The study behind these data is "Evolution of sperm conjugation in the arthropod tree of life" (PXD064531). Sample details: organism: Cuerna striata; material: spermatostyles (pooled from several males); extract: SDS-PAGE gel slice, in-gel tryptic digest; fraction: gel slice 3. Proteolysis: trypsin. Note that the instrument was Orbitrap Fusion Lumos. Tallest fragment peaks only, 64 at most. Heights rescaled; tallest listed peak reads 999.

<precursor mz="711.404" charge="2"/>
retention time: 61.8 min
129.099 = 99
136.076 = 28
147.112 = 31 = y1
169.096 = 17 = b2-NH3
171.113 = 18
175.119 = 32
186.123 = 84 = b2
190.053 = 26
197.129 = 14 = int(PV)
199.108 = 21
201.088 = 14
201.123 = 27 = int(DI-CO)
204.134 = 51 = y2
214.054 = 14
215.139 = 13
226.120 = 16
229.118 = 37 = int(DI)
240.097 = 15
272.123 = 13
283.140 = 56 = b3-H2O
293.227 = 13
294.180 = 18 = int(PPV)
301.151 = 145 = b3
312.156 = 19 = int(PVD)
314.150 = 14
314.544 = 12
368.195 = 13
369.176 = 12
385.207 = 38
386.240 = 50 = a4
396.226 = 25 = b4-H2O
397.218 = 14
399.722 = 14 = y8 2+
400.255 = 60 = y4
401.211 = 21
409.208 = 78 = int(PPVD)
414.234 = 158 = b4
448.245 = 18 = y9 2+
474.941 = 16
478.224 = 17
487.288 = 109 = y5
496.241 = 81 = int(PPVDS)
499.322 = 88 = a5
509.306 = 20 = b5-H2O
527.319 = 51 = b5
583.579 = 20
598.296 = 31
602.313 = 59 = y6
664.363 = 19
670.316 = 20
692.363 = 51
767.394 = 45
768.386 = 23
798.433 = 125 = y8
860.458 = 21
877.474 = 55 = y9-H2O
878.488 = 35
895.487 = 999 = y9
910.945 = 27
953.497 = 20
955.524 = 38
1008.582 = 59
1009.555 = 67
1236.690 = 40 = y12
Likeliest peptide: GKDILPPVDSPVGK
Probability correct: 99%
Modified residues: none | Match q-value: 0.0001 | Protein: Nitrilase and fragile histidine triad fusion protein NitFhit (g.22834, A0A1B6F7C5) | Observed mass: 1420.793 Da | Order not shown by the fragments: G1-K2, P7-V8, P11-V12